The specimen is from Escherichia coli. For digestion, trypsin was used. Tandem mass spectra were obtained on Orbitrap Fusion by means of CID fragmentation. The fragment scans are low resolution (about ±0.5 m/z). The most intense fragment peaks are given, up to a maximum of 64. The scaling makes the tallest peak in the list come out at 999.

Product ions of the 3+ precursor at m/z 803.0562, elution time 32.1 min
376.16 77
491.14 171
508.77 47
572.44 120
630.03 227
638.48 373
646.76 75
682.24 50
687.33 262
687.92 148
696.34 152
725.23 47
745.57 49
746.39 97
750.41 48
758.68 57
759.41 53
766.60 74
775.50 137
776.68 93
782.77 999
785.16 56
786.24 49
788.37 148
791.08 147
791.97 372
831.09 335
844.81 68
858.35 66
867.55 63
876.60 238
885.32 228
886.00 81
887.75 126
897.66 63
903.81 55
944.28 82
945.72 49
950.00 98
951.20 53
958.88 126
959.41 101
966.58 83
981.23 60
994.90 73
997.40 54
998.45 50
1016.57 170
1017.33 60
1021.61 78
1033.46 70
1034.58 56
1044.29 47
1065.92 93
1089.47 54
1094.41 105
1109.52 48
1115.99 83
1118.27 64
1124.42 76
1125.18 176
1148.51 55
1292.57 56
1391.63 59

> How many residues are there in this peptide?
Number of residues: 19.

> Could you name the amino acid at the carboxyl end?
K = lysine.

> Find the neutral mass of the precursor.
From (m/z − 1.00728) × 3 we get 2406.147 Da.

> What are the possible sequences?
DGYTFVSHQQEVGTGYFDK(tmt)
Probability correct: 99%

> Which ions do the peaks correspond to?
376.16: y1 | 491.14: y2 | 508.77: y7^2+ | 638.48: y3 | 646.76: b11^2+ | 687.33: y10^2+ or b12-18^2+ | 696.34: b12^2+ | 775.50: b14^2+ | 858.35: y5 | 876.60: b16-18^2+ | 885.32: b16^2+ | 950.00: b17-18^2+ | 958.88: b17^2+ | 959.41: y6 | 1016.57: y7 or b18^2+ | 1118.27: y17^2+ | 1292.57: b11 | 1391.63: b12

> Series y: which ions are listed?
y1, y2, y3, y5, y6, y7 and y17.

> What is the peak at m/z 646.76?
Ion b11^2+ is the peak at m/z 646.76: the first 11 residues (DGYTFVSHQQE), charge 2+.

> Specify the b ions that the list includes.
b11, b12, b14, b16 and b17.